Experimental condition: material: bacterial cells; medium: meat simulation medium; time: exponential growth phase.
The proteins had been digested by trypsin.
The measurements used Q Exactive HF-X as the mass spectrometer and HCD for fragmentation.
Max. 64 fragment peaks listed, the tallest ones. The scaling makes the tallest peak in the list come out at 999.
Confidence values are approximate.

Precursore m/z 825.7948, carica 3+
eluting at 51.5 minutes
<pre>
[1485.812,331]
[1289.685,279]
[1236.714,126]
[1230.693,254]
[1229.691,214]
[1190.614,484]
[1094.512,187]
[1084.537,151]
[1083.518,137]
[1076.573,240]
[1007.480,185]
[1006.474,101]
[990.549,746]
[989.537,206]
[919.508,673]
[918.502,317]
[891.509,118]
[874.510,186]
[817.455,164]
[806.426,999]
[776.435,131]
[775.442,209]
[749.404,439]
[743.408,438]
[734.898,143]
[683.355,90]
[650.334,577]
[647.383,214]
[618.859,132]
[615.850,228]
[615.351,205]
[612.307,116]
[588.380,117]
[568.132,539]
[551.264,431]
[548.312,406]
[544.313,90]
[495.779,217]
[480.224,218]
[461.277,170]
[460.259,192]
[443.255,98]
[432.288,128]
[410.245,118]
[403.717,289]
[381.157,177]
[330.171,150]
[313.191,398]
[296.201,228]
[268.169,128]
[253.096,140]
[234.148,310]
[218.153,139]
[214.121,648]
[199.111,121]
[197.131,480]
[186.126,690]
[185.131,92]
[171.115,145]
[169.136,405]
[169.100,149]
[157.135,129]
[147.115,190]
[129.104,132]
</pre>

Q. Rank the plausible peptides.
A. DHQVAVVGIAPVVNSDVQVSNISK - 0.90

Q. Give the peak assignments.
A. {"147.12": "y1", "234.15": "y2", "461.28": "y4", "548.31": "y5", "647.38": "y6", "775.44": "y7", "874.51": "y8", "989.54": "y9", "1076.57": "y10", "1190.61": "y11", "1289.69": "y12", "1485.81": "y14", "743.41": "y14(2+)", "253.10": "b2", "381.16": "b3", "480.22": "b4", "551.26": "b5", "650.33": "b6", "749.40": "b7", "806.43": "b8", "403.72": "b8(2+)", "919.51": "b9", "460.26": "b9(2+)", "990.55": "b10", "495.78": "b10(2+)", "129.10": "y1-18", "157.14": "internal IA-28", "169.10": "internal AP", "169.14": "internal PV-28", "171.12": "internal VA", "185.13": "internal IA", "186.13": "internal VN-28", "197.13": "internal PV", "214.12": "internal VN", "268.17": "internal APV", "296.20": "internal PVV", "313.19": "internal VVN", "410.25": "internal PVVN", "612.31": "internal PVVNSD"}

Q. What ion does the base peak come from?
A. Peak m/z 806.426 -> b8: the first 8 residues (DHQVAVVG), charge 1+.

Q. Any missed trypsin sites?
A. Missed sites: 0.

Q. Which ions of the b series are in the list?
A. b2, b3, b4, b5, b6, b7, b8, b9 and b10.

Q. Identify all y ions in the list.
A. y1, y2, y4, y5, y6, y7, y8, y9, y10, y11, y12 and y14.